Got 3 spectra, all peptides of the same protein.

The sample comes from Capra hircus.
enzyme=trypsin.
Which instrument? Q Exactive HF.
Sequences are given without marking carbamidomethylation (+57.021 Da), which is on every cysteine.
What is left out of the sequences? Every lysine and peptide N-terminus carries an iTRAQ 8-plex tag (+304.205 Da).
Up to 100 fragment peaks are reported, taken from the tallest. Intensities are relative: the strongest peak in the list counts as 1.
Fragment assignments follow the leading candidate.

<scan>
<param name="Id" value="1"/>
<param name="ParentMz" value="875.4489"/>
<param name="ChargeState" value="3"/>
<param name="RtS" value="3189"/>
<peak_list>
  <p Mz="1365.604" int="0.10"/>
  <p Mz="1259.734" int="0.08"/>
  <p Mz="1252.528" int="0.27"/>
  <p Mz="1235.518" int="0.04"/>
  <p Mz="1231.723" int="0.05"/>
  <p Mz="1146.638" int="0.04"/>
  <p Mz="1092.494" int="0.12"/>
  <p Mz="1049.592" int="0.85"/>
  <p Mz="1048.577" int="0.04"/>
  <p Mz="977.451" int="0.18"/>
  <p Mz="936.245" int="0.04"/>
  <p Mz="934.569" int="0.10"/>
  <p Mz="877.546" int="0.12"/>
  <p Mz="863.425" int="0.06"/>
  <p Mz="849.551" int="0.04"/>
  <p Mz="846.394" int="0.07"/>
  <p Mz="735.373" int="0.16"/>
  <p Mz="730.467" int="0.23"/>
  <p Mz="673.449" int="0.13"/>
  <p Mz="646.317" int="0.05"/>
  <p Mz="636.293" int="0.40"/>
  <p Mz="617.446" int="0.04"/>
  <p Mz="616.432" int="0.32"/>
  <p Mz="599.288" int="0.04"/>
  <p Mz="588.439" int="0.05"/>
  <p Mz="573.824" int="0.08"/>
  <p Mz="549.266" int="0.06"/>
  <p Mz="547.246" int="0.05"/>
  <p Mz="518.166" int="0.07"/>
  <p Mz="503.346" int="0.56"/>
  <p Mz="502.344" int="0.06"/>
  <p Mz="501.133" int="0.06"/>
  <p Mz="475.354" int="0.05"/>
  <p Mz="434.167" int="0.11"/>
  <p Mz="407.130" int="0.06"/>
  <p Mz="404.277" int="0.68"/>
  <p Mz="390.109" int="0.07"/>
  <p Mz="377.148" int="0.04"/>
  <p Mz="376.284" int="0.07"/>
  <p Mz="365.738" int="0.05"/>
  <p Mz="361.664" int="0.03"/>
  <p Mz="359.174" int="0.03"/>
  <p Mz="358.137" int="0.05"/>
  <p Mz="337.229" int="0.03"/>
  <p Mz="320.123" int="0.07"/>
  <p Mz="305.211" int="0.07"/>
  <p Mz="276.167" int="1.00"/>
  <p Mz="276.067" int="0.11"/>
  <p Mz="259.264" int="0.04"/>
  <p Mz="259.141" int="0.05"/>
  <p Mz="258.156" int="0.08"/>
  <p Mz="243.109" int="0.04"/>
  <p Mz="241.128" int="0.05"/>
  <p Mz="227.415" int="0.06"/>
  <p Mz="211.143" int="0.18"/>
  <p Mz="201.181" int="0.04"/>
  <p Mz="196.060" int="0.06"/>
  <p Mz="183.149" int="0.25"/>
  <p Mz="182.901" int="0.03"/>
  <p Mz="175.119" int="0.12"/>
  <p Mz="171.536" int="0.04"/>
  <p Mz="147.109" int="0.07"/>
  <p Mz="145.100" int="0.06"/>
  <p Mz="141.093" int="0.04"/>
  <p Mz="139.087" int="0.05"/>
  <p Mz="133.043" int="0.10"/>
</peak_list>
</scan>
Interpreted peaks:
175.119 → y1+ +R
276.167 → y2+ +T
549.266 → y5+ +TGD
636.293 → y6+ +S
735.373 → y7+ +V
863.425 → y8+ +Q
977.451 → y9+ +N
1092.494 → y10+ +D
1252.528 → y11+ +C
1365.604 → y12+ +I
404.277 → b1+ +V
503.346 → b2+ +V
616.432 → b3+ +I
673.449 → b4+ +G
730.467 → b5+ +G
877.546 → b6+ +F
934.569 → b7+ +G
1049.592 → b8+ +D
1146.638 → b9+ +P
1259.734 → b10+ +L
258.156 → y2-H2O+
259.141 → y2-NH3+
359.174 → y7-H2O++
846.394 → y8-NH3+
1235.518 → y11-NH3+
376.284 → a1+
475.354 → a2+
588.439 → a3+
849.551 → a6+
183.149 → PL-CO internal
211.143 → PL internal
243.109 → NQ internal
276.067 → CD internal
320.123 → FGD internal
358.137 → DNQ internal
377.148 → GFGD internal
390.109 → CDN internal
518.166 → CDNQ internal
599.288 → PLICD internal
133.043 → imm(C(cam))
305.211 → whole tag
Likeliest peptide: VVIGGFGDPLICDNQVSTGDTR
Estimated probability: 0.99
Not ruled out: none found

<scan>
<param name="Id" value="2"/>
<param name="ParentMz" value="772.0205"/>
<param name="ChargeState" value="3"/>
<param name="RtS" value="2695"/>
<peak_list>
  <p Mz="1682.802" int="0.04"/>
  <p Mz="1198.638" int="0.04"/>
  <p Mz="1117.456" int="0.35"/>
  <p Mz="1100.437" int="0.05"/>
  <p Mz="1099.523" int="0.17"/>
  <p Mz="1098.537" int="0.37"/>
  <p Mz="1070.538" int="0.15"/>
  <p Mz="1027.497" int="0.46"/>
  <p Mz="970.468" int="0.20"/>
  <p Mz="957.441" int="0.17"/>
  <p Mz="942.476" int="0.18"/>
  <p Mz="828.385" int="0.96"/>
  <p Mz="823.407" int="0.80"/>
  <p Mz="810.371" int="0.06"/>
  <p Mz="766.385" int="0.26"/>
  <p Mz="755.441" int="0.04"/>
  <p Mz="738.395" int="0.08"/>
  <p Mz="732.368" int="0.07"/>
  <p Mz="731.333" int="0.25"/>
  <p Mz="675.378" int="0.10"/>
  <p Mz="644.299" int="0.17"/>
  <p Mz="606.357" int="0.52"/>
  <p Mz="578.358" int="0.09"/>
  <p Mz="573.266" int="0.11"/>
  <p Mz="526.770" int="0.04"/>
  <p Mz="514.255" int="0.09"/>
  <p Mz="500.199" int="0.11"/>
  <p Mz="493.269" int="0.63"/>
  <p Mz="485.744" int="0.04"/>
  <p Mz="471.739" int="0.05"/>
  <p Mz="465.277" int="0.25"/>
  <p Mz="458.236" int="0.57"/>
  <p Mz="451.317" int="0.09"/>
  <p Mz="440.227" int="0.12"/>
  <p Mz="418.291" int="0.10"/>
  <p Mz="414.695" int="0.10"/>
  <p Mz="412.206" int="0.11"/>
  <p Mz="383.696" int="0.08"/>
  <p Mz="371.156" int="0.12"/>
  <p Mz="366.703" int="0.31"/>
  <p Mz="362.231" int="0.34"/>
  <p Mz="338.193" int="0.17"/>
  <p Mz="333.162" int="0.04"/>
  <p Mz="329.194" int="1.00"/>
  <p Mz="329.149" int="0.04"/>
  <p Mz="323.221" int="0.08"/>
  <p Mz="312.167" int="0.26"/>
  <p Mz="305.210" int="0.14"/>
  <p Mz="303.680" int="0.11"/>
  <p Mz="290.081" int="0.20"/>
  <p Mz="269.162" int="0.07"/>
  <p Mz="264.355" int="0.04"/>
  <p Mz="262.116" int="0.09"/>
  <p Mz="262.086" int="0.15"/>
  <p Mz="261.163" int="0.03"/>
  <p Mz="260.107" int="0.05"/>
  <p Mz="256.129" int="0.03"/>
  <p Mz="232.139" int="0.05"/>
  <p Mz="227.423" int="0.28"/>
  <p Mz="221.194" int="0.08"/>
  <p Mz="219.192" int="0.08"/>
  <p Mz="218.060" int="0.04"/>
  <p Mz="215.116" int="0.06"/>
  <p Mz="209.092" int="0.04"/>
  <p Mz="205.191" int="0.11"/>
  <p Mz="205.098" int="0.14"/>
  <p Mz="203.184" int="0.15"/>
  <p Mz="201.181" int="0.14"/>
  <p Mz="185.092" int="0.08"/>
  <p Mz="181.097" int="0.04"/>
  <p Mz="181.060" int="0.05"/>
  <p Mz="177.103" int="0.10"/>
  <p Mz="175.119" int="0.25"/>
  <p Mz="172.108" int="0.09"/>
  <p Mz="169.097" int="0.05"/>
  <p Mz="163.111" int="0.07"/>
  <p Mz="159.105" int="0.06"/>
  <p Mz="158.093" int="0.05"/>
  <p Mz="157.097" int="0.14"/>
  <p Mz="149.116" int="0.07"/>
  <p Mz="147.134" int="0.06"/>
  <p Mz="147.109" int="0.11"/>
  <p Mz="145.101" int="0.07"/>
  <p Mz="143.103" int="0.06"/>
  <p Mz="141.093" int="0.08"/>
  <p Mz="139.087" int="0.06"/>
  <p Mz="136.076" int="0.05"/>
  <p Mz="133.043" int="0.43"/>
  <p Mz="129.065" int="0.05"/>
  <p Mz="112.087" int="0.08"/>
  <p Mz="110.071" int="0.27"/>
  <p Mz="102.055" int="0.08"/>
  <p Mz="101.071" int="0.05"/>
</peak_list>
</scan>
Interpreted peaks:
175.119 → y1+ +R
232.139 → y2+ +G
329.194 → y3+ +P
458.236 → y4+ +E
573.266 → y5+ +D
644.299 → y6+ +A
731.333 → y7+ +S
828.385 → y8+ +P
414.695 → y8++
957.441 → y9+ +E
1117.456 → y10+ +C
362.231 → b1+ +G
493.269 → b2+ +M
606.357 → b3+ +L
766.385 → b4+ +C
823.407 → b5+ +G
970.468 → b6+ +F
1027.497 → b7+ +G
1098.537 → b8+ +A
158.093 → y1-NH3+
215.116 → y2-NH3+
312.167 → y3-NH3+
440.227 → y4-H2O+
810.371 → y8-H2O+
1100.437 → y10-NH3+
465.277 → a2+
578.358 → a3+
738.395 → a4+
942.476 → a6+
1070.538 → a8+
101.071 → GA-CO internal
129.065 → GA internal
157.097 → PS-CO internal
177.103 → GF-CO internal
185.092 → PS internal
205.098 → GF internal
218.060 → CG internal
256.129 → PSA internal
260.107 → VC internal
262.086 → CE-CO internal
262.116 → GFG internal
290.081 → CE internal
371.156 → PSAD internal
500.199 → PSADE internal
102.055 → imm(E)
112.087 → imm(R-NH3)
133.043 → imm(C(cam))
305.210 → whole tag
Likeliest peptide: GMLCGFGAVCEPSADEPGR
Estimated probability: 0.99
Not ruled out: none found

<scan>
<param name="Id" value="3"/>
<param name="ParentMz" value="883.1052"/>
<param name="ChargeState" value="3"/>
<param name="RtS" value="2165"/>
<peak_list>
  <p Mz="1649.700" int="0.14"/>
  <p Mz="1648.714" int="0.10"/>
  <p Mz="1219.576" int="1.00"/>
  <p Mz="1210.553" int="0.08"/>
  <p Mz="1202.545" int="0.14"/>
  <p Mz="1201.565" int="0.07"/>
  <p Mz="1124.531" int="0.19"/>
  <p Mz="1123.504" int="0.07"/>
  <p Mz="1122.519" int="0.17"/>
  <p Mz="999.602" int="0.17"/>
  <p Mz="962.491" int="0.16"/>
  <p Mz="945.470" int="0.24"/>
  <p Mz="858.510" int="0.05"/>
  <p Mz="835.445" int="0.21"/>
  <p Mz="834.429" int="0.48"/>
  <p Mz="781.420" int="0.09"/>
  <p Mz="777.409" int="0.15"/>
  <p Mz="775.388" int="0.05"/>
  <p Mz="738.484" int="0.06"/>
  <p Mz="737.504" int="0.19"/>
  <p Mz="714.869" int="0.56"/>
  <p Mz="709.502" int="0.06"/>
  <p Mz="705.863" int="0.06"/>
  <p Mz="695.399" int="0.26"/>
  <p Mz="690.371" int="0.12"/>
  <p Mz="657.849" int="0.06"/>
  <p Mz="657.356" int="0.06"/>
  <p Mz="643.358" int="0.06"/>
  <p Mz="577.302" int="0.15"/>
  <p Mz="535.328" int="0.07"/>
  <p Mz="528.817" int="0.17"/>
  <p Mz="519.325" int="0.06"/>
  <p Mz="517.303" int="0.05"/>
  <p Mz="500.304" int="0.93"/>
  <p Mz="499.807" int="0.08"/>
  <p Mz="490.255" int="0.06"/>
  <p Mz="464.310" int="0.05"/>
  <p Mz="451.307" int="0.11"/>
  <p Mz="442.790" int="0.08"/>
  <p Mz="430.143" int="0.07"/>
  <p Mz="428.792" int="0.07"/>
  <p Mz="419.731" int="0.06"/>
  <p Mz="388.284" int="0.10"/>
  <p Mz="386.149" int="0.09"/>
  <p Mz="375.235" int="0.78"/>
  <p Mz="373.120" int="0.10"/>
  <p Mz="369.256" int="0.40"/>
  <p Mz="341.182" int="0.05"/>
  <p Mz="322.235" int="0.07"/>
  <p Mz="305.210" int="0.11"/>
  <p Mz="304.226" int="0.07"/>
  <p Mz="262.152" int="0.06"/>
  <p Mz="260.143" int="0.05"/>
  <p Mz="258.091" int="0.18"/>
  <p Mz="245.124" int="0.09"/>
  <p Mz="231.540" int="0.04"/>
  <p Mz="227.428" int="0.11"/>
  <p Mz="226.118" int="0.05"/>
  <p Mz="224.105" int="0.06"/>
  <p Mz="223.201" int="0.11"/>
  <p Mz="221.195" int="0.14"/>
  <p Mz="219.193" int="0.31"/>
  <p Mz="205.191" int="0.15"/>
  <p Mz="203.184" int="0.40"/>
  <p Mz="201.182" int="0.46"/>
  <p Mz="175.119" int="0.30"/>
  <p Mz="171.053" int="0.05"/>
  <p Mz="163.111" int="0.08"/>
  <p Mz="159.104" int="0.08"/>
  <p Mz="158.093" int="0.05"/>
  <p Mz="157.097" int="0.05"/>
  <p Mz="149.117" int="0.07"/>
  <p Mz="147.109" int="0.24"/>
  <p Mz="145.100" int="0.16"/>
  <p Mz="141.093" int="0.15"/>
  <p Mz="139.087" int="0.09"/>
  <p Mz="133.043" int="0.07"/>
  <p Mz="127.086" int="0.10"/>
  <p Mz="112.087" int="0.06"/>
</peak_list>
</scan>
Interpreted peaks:
175.119 → y1+ +R
262.152 → y2+ +S
375.235 → y3+ +L
490.255 → y4+ +D
577.302 → y5+ +S
690.371 → y6+ +L
777.409 → y7+ +S
834.429 → y8+ +G
962.491 → y9+ +Q
1122.519 → y10+ +C
1219.576 → y11+ +P
1648.714 → y15+
737.504 → b1+ +K
369.256 → b1++
442.790 → b2++ +F
999.602 → b3+ +D
500.304 → b3++
528.817 → b4++ +G
657.356 → b6++ +PC
714.869 → b7++ +D
158.093 → y1-NH3+
245.124 → y2-NH3+
945.470 → y9-NH3+
1201.565 → y11-H2O+
1202.545 → y11-NH3+
705.863 → b7-H2O++
258.091 → PC internal
373.120 → PCD internal
386.149 → PCQ internal
112.087 → imm(R-NH3)
133.043 → imm(C(cam))
305.210 → whole tag
Likeliest peptide: KFDGPCDPCQGSLSDLSR
Estimated probability: 0.99
Not ruled out: none found

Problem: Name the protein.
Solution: Agrin (AGRN, A0A452DTQ8).